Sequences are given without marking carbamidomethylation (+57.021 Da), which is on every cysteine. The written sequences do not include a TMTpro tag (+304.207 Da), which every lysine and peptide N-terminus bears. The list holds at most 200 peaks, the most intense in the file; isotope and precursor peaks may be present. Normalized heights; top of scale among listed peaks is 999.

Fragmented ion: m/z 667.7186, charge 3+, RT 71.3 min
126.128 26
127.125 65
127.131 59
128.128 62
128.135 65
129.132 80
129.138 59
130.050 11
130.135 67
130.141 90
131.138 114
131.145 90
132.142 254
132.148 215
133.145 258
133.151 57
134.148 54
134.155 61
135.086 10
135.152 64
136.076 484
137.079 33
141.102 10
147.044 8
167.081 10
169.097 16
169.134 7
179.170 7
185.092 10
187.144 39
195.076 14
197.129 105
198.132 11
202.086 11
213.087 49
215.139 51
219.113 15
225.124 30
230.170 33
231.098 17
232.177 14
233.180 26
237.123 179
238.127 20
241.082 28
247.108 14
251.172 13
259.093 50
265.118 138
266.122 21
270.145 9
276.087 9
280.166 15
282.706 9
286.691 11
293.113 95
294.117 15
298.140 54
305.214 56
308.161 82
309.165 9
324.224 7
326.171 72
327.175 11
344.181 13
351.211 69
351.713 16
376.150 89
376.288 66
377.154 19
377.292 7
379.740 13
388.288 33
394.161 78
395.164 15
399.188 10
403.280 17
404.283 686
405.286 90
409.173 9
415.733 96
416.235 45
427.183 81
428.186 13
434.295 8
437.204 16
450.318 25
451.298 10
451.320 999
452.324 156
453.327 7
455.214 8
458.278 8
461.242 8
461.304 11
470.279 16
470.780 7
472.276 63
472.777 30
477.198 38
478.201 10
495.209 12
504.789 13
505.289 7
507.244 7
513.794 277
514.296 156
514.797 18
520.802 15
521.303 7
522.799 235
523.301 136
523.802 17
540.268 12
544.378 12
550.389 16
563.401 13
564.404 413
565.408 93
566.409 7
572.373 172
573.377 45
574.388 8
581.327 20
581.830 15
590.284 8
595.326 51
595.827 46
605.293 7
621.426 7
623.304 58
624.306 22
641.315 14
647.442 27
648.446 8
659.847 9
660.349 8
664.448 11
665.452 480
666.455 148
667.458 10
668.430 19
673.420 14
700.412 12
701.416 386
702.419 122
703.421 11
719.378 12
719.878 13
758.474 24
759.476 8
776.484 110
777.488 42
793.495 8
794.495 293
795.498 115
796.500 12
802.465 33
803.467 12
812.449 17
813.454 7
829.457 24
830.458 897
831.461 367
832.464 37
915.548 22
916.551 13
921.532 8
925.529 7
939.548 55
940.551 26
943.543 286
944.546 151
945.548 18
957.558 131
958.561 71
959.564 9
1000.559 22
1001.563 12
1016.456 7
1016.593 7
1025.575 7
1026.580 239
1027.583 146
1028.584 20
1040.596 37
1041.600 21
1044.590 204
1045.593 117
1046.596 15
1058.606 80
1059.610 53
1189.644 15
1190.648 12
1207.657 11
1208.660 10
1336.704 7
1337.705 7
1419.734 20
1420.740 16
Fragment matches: 126.13 tag reporter, 127.13 tag reporter, 127.13 tag reporter, 128.13 tag reporter, 128.14 tag reporter, 129.13 tag reporter, 129.14 tag reporter, 130.14 tag reporter, 130.14 tag reporter, 131.14 tag reporter, 131.15 tag reporter, 132.14 tag reporter, 132.15 tag reporter, 133.15 tag reporter, 133.15 tag reporter, 134.15 tag reporter, 134.16 tag reporter, 135.15 tag reporter, 136.08 immonium Y, 137.08 immonium Y 13C, 141.10 int. PA-CO, 169.10 int. PA, 187.14 int. IT-CO, 197.13 int. IT-H2O, 198.13 int. IT-H2O 13C, 213.09 int. ET-H2O, 215.14 int. IT, 231.10 int. ET, 237.12 int. TY-CO, 238.13 int. TY-CO 13C, 241.08 int. EE-H2O, 247.11 int. TY-H2O, 259.09 int. EE, 265.12 int. TY, 266.12 int. TY 13C, 282.71 y2++, 293.11 int. YE, 294.12 int. YE 13C, 298.14 int. PAE, 305.21 tag ion, 324.22 y3-H2O++, 326.17 int. EIT-H2O, 327.18 int. EIT-H2O 13C, 344.18 int. EIT, 376.15 int. TYE-H2O, 376.29 a1+, 377.15 int. TYE-H2O 13C, 377.29 a1+ 13C, 394.16 int. TYE, 395.16 int. TYE 13C, 404.28 b1+, 405.29 b1+ 13C, 427.18 int. PAEE, 428.19 int. PAEE 13C, 434.30 y1-NH3+, 451.32 y1+, 452.32 y1+ 13C, 453.33 y1+ 13C2, 470.28 y5-H2O++, 470.78 y5-H2O++ 13C, 495.21 int. TYET, 507.24 int. EITY, 520.80 y6-H2O++, 521.30 y6-H2O++ 13C, 540.27 int. PAEEI, 544.38 a3+, 564.40 y2+, 565.41 y2+ 13C, 566.41 y2+ 13C2, 572.37 b3+, 573.38 b3+ 13C, 641.32 int. PAEEIT, 647.44 y3-H2O+, 648.45 y3-H2O+ 13C, 665.45 y3+, 666.46 y3+ 13C, 667.46 y3+ 13C2, 673.42 a4+, 701.42 b4+, 702.42 b4+ 13C, 703.42 b4+ 13C2, 776.48 y4-H2O+, 777.49 y4-H2O+ 13C, 794.50 y4+, 795.50 y4+ 13C, 796.50 y4+ 13C2, 802.47 a5+, 803.47 a5+ 13C, 812.45 b5-H2O+, 813.45 b5-H2O+ 13C, 830.46 b5+, 831.46 b5+ 13C, 832.46 b5+ 13C2, 915.55 a6+, 916.55 a6+ 13C, 925.53 b6-H2O+, 939.55 y5-H2O+, 940.55 y5-H2O+ 13C, 943.54 b6+, 944.55 b6+ 13C, 945.55 b6+ 13C2, 957.56 y5+, 958.56 y5+ 13C, 959.56 y5+ 13C2, 1016.59 a7+, 1026.58 b7-H2O+, 1027.58 b7-H2O+ 13C, 1028.58 b7-H2O+ 13C2, 1040.60 y6-H2O+, 1041.60 y6-H2O+ 13C, 1044.59 b7+, 1045.59 b7+ 13C, 1046.60 b7+ 13C2, 1058.61 y6+, 1059.61 y6+ 13C, 1189.64 b8-H2O+, 1190.65 b8-H2O+ 13C, 1207.66 b8+, 1208.66 b8+ 13C, 1336.70 b9+, 1337.71 b9+ 13C, 1419.73 b10-H2O+, 1420.74 b10-H2O+ 13C
Putative peptide: VPAEEITYETLK 99%
Elemental formula: C79[13C]14H151N15[15N]4O28
Theoretical neutral mass: 2000.1327 Da
Bonds covered: 10 of 11
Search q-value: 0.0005
Protein's organism: Mus musculus
Order not fixed by the main ion series: P2-A3

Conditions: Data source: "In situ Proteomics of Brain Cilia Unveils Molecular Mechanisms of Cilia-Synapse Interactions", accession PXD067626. Species sampled: Mus musculus. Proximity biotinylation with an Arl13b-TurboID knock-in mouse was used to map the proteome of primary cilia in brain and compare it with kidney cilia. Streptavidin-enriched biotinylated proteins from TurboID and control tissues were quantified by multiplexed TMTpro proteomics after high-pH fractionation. Sample conditions: extract: streptavidin-enriched biotinylated proteins; fraction: fraction 4. Proteins were proteolysed with trypsin. MS2 fragmentation method: HCD.